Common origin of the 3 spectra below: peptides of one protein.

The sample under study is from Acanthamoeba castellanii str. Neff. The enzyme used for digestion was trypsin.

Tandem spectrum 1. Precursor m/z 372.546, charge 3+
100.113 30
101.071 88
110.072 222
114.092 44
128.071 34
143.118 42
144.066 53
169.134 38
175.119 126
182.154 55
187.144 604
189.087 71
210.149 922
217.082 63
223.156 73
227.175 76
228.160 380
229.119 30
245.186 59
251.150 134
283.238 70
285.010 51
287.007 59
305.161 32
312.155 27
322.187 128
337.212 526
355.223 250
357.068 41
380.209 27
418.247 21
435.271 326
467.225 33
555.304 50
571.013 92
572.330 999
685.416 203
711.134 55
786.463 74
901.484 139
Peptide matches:
1) TIDTIHLFR: confident, 99%
Peaks accounted for:
- imm H, 110.072
- y(1), 175.119
- a(2), 187.144
- DT-CO internal, 189.087
- DT internal, 217.082
- IH-CO internal, 223.156
- ID internal, 229.119
- IH internal, 251.150
- y(2)-NH3, 305.161
- b(3)-H2O, 312.155
- y(2), 322.187
- y(3)-NH3, 418.247
- y(3), 435.271
- DTIH internal, 467.225
- y(4)-NH3, 555.304
- y(4), 572.330
- y(5), 685.416
- y(6), 786.463
- y(7), 901.484

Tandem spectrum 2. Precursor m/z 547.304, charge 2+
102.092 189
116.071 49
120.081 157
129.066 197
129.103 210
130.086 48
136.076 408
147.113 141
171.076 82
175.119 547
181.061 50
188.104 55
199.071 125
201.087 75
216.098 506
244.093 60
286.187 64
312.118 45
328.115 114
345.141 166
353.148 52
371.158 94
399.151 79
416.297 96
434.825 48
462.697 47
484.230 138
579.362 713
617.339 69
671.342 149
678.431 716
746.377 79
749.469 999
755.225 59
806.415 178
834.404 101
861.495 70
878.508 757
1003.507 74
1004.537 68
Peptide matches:
1) TNEAVYLKR: confident, 99%
Peaks accounted for:
- imm Y, 136.076
- y(1), 175.119
- a(2), 188.104
- b(2)-NH3, 199.071
- EA internal, 201.087
- b(2), 216.098
- NE internal, 244.093
- y(2)-NH3, 286.187
- b(3)-NH3, 328.115
- b(3), 345.141
- b(4)-NH3, 399.151
- y(3), 416.297
- y(4), 579.362
- y(5), 678.431
- y(6), 749.469
- y(7), 878.508

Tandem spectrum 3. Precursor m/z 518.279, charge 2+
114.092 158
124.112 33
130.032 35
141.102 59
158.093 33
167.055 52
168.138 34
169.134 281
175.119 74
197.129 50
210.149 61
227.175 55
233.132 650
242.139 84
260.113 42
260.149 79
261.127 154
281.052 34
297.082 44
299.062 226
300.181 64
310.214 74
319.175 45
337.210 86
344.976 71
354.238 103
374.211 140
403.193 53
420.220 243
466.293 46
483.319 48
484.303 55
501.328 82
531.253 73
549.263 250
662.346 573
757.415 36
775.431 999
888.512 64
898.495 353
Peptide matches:
1) M[Oxidation]ILLETGSR: confident, 99%
Peaks accounted for:
- y(1)-NH3, 158.093
- y(1), 175.119
- b(2)-CH4SO, 197.129
- IL internal, 227.175
- a(2), 233.132
- b(2), 261.127
- b(3)-CH4SO, 310.214
- y(3), 319.175
- b(3), 374.211
- y(4)-NH3, 403.193
- y(4), 420.220
- y(5)-H2O, 531.253
- y(5), 549.263
- y(6), 662.346
- y(7)-H2O, 757.415
- y(7), 775.431
- y(8), 888.512

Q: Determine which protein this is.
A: Arp2/3 complex 34 kDa subunit (ACA1_066000, L8GWZ2).

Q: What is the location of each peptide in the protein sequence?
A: MILLETGSR (1-9), TNEAVYLKR (140-148), TIDTIHLFR (233-241).

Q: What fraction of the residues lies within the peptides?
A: Together they cover 27 out of 293 residues (9%).